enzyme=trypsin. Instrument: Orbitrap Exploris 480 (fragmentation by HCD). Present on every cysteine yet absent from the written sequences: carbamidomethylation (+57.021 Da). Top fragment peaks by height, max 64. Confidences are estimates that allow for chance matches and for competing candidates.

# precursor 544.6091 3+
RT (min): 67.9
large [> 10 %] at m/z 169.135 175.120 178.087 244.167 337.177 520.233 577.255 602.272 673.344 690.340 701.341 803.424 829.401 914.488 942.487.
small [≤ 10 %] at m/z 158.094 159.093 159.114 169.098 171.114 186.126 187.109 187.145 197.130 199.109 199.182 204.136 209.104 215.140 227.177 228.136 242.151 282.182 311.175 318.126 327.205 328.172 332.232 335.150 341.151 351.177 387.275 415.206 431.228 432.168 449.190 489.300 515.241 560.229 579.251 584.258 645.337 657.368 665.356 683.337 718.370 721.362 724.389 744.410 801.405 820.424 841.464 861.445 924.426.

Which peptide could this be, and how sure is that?
WRGDSVQLLGANCR
Probability: 99%

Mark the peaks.
* 577.255 = y5
* 829.401 = b7
* 690.340 = y6
* 701.341 = b6
* 803.424 = y7
* 914.488 = a8
* 602.272 = b5
* 942.487 = b8
* 175.120 = y1
* 673.344 = a6
* 520.233 = y4
* 169.098 = internal-SV-H2O
* 801.405 = a7
* 515.241 = b4
* 199.182 = internal-LL-CO
* 159.093 = Imm-W
* 159.114 = internal-SV-CO
* 318.126 = y2-NH3
* 560.229 = y5-NH3
* 187.109 = internal-SV
* 432.168 = y3-NH3
* 683.337 = b6-H2O
* 584.258 = b5-H2O
* 158.094 = y1-NH3
* 227.177 = internal-LL
* 228.136 = internal-VQ
* 335.150 = y2
* 415.206 = b7^2
* 242.151 = internal-QL
* 171.114 = internal-LG
* 351.177 = b6^2

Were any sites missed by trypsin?
Missed sites: 1, after R2.

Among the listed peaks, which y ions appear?
y1, y2, y4, y5, y6 and y7.

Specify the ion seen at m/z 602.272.
At m/z 602.272: b5, corresponding to the first 5 residues (WRGDS), charge 1+.

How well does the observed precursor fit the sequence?
That is an error of +3.5 ppm, since the calculated m/z is 544.6072.